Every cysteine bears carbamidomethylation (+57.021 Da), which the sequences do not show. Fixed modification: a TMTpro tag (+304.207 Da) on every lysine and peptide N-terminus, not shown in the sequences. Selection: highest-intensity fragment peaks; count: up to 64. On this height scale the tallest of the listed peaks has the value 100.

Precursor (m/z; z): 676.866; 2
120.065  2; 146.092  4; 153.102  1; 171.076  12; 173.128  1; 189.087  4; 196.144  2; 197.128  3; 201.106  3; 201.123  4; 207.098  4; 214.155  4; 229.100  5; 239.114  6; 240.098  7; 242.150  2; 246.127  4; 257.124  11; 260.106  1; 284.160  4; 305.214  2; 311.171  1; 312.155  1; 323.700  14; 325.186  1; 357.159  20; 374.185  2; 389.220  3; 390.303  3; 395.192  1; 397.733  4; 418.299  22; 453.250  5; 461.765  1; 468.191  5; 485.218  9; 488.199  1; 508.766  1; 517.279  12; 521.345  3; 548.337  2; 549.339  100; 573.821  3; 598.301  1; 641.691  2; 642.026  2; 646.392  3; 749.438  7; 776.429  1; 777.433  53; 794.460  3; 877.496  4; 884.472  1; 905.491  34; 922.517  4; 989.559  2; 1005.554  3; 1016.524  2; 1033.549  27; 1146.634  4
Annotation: y1 = 120.065, y2 = 207.098, b1 = 418.299, b2 = 549.339, b3 = 646.392, b4 = 777.433, b5 = 905.491, b6 = 1033.549, b7 = 1146.634, y2-H2O = 189.087, b6-NH3 = 1016.524, a1 = 390.303, a2 = 521.345, a4 = 749.438, a5 = 877.496, a6 = 1005.554, IS-CO internal = 173.128, MP-CO internal = 201.106, IS internal = 201.123, QI-CO internal = 214.155, MP internal = 229.100, QI internal = 242.150, QQ internal = 257.124, MQ internal = 260.106, PMQ internal = 357.159, PMQQ internal = 485.218, MPMQ internal = 488.199, PMQQI internal = 598.301, cleaved tag = 305.214
Ranked matches:
  LMPMQQIST: 99%
PTMs: only the fixed ones; Chemical formula: C52[13C]7H102N12[15N]2O17S2; Cleavages seen: 8 of 8; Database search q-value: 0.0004; From protein: Succinyl-CoA:3-ketoacid coenzyme A transferase 1, mitochondrial (Oxct1, Q9D0K2); Neutral mass: 1351.717 Da

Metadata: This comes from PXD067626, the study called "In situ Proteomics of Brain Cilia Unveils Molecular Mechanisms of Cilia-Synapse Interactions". The sample derives from Mus musculus. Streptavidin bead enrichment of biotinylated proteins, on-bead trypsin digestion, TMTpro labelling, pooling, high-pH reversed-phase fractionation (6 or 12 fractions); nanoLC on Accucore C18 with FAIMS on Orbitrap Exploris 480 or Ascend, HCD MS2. Conditions of this sample: extract: streptavidin-enriched biotinylated proteins; fraction: fraction 8. The digest was prepared with trypsin. Ions fragmented via HCD.